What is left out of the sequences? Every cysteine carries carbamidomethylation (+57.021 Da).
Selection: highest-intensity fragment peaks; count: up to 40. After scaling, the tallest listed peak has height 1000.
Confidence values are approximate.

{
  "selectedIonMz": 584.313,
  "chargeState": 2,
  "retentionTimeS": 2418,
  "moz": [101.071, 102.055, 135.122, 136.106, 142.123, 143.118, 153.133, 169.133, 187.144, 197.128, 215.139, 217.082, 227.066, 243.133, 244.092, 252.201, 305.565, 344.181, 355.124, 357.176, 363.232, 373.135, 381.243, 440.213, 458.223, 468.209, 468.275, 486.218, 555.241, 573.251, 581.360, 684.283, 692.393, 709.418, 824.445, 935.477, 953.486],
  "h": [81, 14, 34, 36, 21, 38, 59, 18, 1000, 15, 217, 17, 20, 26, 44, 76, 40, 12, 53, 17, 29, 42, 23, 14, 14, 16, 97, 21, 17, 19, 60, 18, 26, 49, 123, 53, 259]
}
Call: TLEDQLSEVK(+6)
Posterior probability: 99%
PTMs: a heavy SILAC label on K10
Formula: C43[13C]6H84N12O20
Intensity explained: 92%
Backbone bonds with an ion: 8 of 9
Source protein: Myosin-4 (Myh4, Q5SX39)
Residues: 1255-1264
Neutral mass: 1166.611 Da
Order not fixed by the main ion series: T1-L2
Ion assignments: a2 187.14, y8 953.49, b2 215.14, y7 824.45, y4 468.28, imm. Q 101.07, y2 252.20, y5 581.36, y1 153.13, internal-EDQ-H2O 355.12, y8-H2O 935.48, y6 709.42, internal-DQ 244.09, internal-EDQ 373.14, y1-NH3 136.11, y1-H2O 135.12, y3-H2O 363.23, y6-NH3 692.39, internal-LE 243.13, y3 381.24, internal-LEDQ 486.22, internal-SE 217.08, internal-DQL 357.18, b2-H2O 197.13, imm. E 102.06, internal-QLSE 458.22, b3 344.18

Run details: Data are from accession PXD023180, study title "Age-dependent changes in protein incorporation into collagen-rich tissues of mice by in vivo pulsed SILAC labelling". The sample was taken from Mus musculus. Enzyme used for proteolysis: trypsin. Fragmentation = HCD.